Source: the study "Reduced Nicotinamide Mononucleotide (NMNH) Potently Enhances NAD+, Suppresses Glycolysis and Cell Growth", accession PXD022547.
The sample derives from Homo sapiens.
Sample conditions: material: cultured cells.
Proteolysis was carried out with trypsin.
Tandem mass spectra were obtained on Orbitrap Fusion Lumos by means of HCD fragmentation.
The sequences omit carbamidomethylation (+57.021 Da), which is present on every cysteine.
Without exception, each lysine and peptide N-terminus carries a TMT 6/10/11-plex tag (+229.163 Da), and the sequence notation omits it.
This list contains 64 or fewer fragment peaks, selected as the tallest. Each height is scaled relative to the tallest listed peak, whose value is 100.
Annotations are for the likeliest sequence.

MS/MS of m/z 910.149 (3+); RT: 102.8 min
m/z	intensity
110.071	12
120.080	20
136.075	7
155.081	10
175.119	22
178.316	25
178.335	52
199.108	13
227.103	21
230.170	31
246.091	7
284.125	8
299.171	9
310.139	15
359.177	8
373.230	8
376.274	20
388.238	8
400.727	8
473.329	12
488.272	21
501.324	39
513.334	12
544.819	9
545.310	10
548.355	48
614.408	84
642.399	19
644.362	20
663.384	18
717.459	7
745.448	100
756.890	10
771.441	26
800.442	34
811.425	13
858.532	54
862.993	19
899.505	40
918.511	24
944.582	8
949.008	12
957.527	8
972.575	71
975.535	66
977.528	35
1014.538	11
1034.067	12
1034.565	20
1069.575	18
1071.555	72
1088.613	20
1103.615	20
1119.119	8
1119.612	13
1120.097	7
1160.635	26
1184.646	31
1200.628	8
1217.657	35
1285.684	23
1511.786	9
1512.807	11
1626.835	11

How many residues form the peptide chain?
23 residues in total.

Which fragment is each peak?
745.448 [b5]; 614.408 [b4]; 1071.555 [y9]; 972.575 [b7]; 858.532 [b6]; 548.355 [y4]; 899.505 [y7]; 501.324 [b3]; 1217.657 [b10]; 800.442 [y6]; 230.170 [tag ion]; 1184.646 [y10]; 1160.635 [b9]; 1285.684 [y11]; 175.119 [y1]; 227.103 [PE internal]; 1103.615 [b8]; 120.080 [imm(F)]; 663.384 [y5]; 199.108 [PE-CO internal]; 473.329 [a3]; 110.071 [imm(H)]; 1014.538 [y8]; 155.081 [GP internal]; 1511.786 [y13]; 359.177 [MLN internal]; 944.582 [a7]; 1200.628 [b10-NH3]; 284.125 [GPE internal]; 400.727 [y6++]; 388.238 [b2]; 246.091 [NM internal]

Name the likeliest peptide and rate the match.
TGILMLNMGGPETLGDVHDFLLR [0.99]